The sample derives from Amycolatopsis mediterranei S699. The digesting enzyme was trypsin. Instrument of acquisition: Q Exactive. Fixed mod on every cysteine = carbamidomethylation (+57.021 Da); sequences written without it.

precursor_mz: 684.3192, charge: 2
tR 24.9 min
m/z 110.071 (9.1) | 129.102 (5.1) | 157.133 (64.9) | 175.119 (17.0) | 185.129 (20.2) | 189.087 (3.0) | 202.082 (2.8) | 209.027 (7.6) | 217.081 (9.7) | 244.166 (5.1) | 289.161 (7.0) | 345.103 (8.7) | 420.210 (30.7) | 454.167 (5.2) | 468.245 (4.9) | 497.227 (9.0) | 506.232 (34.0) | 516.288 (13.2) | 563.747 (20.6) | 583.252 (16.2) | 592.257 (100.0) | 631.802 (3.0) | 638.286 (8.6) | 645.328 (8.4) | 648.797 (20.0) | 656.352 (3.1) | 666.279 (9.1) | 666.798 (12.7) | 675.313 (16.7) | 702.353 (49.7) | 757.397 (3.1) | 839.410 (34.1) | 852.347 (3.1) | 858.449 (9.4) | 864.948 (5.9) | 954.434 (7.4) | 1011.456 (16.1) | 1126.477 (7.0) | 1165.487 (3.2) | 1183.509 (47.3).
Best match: AIGDGDHGENLNR, probability 99%
Formula: C54H86N20O22 | Calculated monoisotopic mass: 1366.6226 Da | Precursor mass error: +0.9 ppm | Explained intensity: 88% | Cleavages seen: 11 of 12 | Protein match: Dihydroxyacetone kinase (RAM_39800, A0A9R0P551) | Taxon: Amycolatopsis mediterranei | Measured neutral mass: 1366.624 Da | Residues whose order the peaks leave open: N10-L11
Peak annotations: [(110.071, "H immonium"), (157.133, "a2"), (175.119, "y1"), (185.129, "b2"), (289.161, "y2"), (345.103, "int(GDGD)"), (420.210, "y7(2+)"), (497.227, "y9-18(2+)"), (506.232, "y9(2+)"), (516.288, "y4"), (563.747, "y10(2+)"), (583.252, "y11-18(2+)"), (592.257, "y11(2+)"), (638.286, "a7"), (645.328, "y5"), (648.797, "y12(2+)"), (666.279, "b7"), (675.313, "parent-18(2+)"), (702.353, "y6"), (839.410, "y7"), (852.347, "b9"), (954.434, "y8"), (1011.456, "y9"), (1126.477, "y10"), (1165.487, "y11-18"), (1183.509, "y11")]